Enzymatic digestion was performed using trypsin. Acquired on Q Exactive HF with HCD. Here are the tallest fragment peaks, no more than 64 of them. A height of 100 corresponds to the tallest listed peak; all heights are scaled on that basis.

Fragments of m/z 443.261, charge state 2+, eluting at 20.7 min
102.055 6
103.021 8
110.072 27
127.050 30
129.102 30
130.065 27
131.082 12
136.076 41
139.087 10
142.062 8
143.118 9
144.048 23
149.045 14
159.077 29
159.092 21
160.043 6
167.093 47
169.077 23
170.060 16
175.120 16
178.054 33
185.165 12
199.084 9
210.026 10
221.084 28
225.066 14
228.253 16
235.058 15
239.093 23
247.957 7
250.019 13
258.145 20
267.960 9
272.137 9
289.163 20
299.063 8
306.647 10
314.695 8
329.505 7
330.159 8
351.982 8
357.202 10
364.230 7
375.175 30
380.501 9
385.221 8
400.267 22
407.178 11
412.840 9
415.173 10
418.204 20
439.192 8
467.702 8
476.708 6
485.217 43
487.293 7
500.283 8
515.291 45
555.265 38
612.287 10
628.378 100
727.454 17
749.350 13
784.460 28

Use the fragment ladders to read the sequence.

In neutral form, the 2+ precursor at m/z 443.261 has a mass of 884.507 Da.

Stepping through the y ions from the C-terminus, beginning from water plus a proton (19.018):
y? 400.267: +381.249 = an open gap
y? 515.291: +115.024 = D
y? 628.378: +113.087 = L/I
y? 727.454: +99.076 = V
y? 784.460: +57.006 = G
Intact peptide (MH+) less the final y ion: 101.05 = T

Start at 1.007 (a proton) and follow the b series from the N-terminus:
b2 159.077: +158.070 = a gap, perhaps A + S, or G + T
b3 258.145: +99.068 = V

These steps get as far as TGVLD<381.249>, leaving the gaps open. Mass does not tell L from I, so L stands for either.

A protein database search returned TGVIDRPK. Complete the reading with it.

Gap 381.249 -> RPK (381.249)
The whole peptide comes to 884.508 Da, against 884.507 measured.

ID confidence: firm, 98%
Ions assigned:
m/z 129.102: y1-18
m/z 131.082: a2
m/z 159.077: b2
m/z 258.145: b3
m/z 314.695: y5(2+)
m/z 364.230: y6(2+)
m/z 385.221: internal IDR
m/z 400.267: y3
m/z 515.291: y4
m/z 628.378: y5
m/z 727.454: y6
m/z 784.460: y7